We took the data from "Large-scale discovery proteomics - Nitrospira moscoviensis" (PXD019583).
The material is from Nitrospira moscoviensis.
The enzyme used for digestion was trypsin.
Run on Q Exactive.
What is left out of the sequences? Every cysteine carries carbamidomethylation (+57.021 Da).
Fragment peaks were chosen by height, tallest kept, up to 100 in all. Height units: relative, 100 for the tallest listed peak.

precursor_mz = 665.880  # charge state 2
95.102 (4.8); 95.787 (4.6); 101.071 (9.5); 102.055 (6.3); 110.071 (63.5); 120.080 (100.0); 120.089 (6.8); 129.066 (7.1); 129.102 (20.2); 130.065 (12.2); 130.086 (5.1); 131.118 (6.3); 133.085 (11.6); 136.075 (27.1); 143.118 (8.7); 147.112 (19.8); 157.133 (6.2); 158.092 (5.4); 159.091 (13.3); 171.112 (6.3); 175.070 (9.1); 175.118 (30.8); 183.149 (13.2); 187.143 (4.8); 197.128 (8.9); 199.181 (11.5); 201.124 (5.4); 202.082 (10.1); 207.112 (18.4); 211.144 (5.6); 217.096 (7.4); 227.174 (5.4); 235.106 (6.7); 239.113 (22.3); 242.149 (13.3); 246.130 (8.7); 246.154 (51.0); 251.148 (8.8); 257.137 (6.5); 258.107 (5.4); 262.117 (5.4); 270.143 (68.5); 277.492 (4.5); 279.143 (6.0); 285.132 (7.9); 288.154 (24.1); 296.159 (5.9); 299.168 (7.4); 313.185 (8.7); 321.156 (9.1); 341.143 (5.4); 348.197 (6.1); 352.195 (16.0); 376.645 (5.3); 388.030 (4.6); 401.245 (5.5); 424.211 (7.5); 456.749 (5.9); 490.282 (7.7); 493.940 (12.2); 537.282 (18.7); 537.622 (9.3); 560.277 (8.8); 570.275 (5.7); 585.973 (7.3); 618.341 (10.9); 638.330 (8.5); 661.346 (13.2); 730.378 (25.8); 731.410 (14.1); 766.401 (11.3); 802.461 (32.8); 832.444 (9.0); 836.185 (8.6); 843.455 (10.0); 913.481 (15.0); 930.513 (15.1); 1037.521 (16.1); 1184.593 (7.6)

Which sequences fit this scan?
SSLLQALQETIK
Conf.: 0.99

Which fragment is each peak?
* 270.143 = b3-H2O
* 802.461 = y7
* 288.154 = b3
* 129.102 = y1-H2O
* 147.112 = y1
* 930.513 = y8
* 618.341 = y5
* 101.071 = immonium Q
* 175.070 = b2
* 490.282 = y4
* 102.055 = immonium E
* 130.086 = y1-NH3

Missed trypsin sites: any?
There are none.

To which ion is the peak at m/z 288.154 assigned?
The peak at m/z 288.154 belongs to b3, i.e. the first 3 residues (SSL), charge 1+.